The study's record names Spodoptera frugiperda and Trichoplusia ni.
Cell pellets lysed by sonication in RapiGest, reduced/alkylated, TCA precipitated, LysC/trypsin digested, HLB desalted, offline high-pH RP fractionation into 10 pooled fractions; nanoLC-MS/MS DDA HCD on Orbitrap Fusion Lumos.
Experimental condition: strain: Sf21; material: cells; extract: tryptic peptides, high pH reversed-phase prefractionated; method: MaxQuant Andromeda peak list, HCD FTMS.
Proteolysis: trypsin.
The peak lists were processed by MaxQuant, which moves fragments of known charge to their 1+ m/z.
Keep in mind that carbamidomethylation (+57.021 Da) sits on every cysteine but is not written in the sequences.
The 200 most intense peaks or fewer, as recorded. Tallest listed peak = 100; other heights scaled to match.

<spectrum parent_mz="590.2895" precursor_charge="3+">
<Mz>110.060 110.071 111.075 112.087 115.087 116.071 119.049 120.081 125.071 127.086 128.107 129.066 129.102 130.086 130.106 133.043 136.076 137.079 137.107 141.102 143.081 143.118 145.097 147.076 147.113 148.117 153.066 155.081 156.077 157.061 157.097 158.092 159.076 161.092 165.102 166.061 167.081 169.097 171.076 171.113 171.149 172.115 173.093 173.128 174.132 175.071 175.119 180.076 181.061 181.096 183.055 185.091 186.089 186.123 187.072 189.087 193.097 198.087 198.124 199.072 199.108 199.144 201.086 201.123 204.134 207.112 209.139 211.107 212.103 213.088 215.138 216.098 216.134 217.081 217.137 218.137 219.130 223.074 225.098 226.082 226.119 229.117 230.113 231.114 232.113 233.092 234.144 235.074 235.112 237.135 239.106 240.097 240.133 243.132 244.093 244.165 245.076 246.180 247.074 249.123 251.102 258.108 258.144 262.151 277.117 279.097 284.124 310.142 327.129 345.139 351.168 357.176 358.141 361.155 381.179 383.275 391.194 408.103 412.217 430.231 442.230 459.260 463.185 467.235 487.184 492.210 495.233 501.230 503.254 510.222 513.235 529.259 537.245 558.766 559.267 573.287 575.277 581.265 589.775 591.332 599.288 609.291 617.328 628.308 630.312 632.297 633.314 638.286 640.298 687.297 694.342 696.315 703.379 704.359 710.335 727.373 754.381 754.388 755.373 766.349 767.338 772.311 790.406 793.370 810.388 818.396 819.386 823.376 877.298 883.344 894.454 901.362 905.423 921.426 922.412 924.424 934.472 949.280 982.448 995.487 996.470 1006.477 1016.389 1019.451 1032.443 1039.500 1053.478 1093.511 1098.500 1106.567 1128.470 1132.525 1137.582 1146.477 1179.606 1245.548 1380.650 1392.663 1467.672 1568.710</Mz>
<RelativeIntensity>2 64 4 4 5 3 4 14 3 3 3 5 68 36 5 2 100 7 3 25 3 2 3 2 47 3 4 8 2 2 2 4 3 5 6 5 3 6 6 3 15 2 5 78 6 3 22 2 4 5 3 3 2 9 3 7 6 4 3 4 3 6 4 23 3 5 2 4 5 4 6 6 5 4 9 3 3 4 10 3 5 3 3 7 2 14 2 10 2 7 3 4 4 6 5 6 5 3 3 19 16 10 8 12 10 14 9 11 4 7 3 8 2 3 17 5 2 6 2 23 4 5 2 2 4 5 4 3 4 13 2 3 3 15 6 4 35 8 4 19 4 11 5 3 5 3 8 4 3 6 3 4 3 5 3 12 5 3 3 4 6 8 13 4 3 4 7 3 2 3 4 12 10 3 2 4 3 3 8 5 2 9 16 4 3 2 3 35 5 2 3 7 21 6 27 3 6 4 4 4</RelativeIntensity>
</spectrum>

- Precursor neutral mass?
  1767.847 Da, found by subtracting 1.00728 from the m/z and multiplying the difference by 3.

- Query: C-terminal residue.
  Arginine [R].

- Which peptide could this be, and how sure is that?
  {"SLTSSSISTDSKPSESR": 0.99}

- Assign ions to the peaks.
  * 112.087 = imm(R-NH3)
* 158.092 = y1-NH3
* 173.128 = a2
* 174.132 = a2 iso1
* 175.119 = y1
* 201.123 = b2
* 262.151 = y2
* 391.194 = y3
* 442.230 = internal KPSE
* 495.233 = y9-NH3²⁺
* 575.277 = y5
* 703.379 = y6
* 790.406 = y7
* 905.423 = y8
* 1006.477 = y9
* 1093.511 = y10
* 1380.650 = y13

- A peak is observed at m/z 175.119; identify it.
  The ion at m/z 175.119 is y1, corresponding to the last residue (R), charge 1+.

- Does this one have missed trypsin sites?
  No missed cleavages.